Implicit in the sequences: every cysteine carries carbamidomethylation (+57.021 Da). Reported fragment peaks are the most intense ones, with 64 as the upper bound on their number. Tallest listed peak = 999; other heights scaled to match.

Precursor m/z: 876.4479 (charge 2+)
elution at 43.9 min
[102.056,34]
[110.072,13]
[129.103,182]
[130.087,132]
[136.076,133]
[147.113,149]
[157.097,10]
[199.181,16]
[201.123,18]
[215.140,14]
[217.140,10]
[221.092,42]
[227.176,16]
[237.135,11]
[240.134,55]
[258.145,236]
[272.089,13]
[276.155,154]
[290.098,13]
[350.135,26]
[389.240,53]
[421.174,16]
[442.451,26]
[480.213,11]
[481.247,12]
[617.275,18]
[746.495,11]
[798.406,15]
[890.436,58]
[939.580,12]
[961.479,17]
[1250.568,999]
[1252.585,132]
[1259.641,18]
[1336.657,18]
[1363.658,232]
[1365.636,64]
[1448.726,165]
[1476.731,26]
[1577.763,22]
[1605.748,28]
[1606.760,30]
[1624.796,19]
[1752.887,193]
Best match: YGEALRAEASSDLIEK
Estimated confidence: near certain
Chemical formula: C75H122N20O28 | Bond coverage: 9 of 15 | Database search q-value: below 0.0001 | Measured neutral mass: 1750.881 Da | Order not shown by the fragments: Y1-G2, L5-E8, S10-D12
Ions assigned: y1 = 147.113, y2 = 276.155, y3 = 389.240, b2 = 221.092, b3 = 350.135, b4 = 421.174, b8 = 890.436, b9 = 961.479, b9++ = 481.247, b12 = 1250.568, b13 = 1363.658, b14 = 1476.731, y1-H2O = 129.103, y1-NH3 = 130.087, y2-H2O = 258.145, b12-NH3++ = 617.275, int(LI-CO) = 199.181, int(LI) = 227.176, int(SSD-H2O) = 272.089, int(SSD) = 290.098, immonium E = 102.056, immonium Y = 136.076

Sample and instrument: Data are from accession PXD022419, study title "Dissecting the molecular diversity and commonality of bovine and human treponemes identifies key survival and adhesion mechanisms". The sample: material: cell pellet. Proteolysis: trypsin. Source instrument: Q Exactive.